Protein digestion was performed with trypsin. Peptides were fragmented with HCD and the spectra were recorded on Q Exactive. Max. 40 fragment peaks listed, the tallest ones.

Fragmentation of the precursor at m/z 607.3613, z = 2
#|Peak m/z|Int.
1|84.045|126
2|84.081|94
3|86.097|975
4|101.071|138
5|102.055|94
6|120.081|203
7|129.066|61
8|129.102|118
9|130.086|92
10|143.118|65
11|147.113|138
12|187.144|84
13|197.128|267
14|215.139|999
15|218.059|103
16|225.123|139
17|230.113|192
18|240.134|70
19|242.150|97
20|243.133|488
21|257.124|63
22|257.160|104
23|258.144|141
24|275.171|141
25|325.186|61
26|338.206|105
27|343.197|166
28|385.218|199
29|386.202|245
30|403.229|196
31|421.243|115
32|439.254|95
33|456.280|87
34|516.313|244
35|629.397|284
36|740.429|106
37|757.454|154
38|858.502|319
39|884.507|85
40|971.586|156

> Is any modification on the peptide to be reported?
No reportable modification.

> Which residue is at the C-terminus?
Lysine (K).

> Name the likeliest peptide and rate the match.
ELLTQLIQQK
Assignment confidence: 0.99
Alternatives: none close

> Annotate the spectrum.
84.045 -> E-H2O immonium | 84.081 -> K-NH3 immonium | 86.097 -> L/I immonium | 101.071 -> Q immonium | 102.055 -> a1 | 129.102 -> y1-H2O | 130.086 -> y1-NH3 | 147.113 -> y1 | 215.139 -> a2 | 225.123 -> b2-H2O | 230.113 -> TQ internal | 242.150 -> QL internal | 243.133 -> b2 | 257.124 -> QQ internal | 257.160 -> y2-H2O | 258.144 -> y2-NH3 | 275.171 -> y2 | 325.186 -> LTQ-H2O internal | 338.206 -> b3-H2O | 343.197 -> LTQ internal | 385.218 -> y3-H2O | 386.202 -> y3-NH3 | 403.229 -> y3 | 421.243 -> y7-NH3²⁺ | 439.254 -> b4-H2O | 456.280 -> LLTQ internal | 516.313 -> y4 | 629.397 -> y5 | 740.429 -> y6-NH3 | 757.454 -> y6 | 858.502 -> y7 | 971.586 -> y8

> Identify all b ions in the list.
b2.